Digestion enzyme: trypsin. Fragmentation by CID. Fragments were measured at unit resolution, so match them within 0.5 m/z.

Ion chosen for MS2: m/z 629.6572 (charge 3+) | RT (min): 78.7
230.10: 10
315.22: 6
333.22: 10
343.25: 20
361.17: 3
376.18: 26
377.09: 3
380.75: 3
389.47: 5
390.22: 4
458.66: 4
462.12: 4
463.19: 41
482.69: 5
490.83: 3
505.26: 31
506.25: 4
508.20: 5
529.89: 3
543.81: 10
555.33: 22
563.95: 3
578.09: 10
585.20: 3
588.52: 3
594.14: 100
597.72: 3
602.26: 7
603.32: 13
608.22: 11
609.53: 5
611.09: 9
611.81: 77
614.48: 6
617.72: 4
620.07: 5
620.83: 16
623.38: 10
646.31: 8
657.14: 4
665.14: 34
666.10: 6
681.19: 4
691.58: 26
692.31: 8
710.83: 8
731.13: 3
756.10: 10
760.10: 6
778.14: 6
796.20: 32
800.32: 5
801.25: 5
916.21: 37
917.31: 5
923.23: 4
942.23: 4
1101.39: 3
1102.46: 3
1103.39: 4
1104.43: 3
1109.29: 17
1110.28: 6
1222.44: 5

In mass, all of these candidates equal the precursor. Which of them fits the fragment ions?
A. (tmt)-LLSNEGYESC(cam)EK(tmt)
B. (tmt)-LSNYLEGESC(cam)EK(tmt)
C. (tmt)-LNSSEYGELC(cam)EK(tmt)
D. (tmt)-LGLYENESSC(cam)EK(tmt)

Candidate C: (tmt)-LNSSEYGELC(cam)EK(tmt).

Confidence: 99%
Peak labels:
376.18 y1
505.26 y2
665.14 y3
333.22 y3(2+)
482.69 y6(2+)
343.25 b1
462.12 b6(2+)
490.83 b7(2+)
1109.29 b8
1222.44 b9
611.81 b9(2+)
691.58 b10(2+)
756.10 b11(2+)
315.22 a1
555.33 b8(2+) or y7-18(2+)
377.09 y1 isotope
506.25 y2 isotope
666.10 y3 isotope
1110.28 b8 isotope